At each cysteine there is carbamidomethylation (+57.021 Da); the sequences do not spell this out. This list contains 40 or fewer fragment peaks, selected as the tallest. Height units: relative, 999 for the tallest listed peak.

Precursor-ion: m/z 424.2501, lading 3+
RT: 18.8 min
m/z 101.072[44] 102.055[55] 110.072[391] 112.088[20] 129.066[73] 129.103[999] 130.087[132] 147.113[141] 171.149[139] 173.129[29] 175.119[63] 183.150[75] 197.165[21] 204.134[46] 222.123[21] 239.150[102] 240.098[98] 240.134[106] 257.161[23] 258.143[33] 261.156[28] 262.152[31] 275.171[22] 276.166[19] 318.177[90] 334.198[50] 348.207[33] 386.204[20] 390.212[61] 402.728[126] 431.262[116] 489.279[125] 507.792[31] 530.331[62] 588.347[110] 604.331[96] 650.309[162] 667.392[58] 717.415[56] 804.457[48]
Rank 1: QKPIHHVLGGGK
Assignment confidence: 99%
Precursor error: -1.7 ppm
Share of listed intensity explained: 64%
Bond coverage: 9 of 11
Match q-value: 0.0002
Labelled peaks: 129.103 y1-H2O | 110.072 Imm-H | 147.113 y1 | 130.087 y1-NH3 | 402.728 y8^2 | 431.262 y5 | 240.134 b2-NH3 | 239.150 b2-H2O | 318.177 y4 | 530.331 y6 | 667.392 y7 | 334.198 y7^2 | 204.134 y2 | 101.072 a1 | 507.792 y10^2 | 261.156 y3 | 257.161 b2

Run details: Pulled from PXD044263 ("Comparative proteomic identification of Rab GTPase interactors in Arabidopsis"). Taxonomy: Arabidopsis thaliana. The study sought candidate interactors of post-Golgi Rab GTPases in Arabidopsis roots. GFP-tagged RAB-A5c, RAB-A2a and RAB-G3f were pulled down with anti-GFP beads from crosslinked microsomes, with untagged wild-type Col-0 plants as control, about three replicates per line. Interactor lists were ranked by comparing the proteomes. The sample: strain: Col-0; material: roots; treatment: naphthyl acetic acid; dose: 5 µM; time: 3 days after treatment (17 days growth); medium: 0.3x Murashige and Skoog, 1% sucrose, liquid; extract: anti-GFP co-immunoprecipitation of crosslinked microsomes. The protein sample was treated with trypsin for digestion. Acquisition instrument: Q Exactive.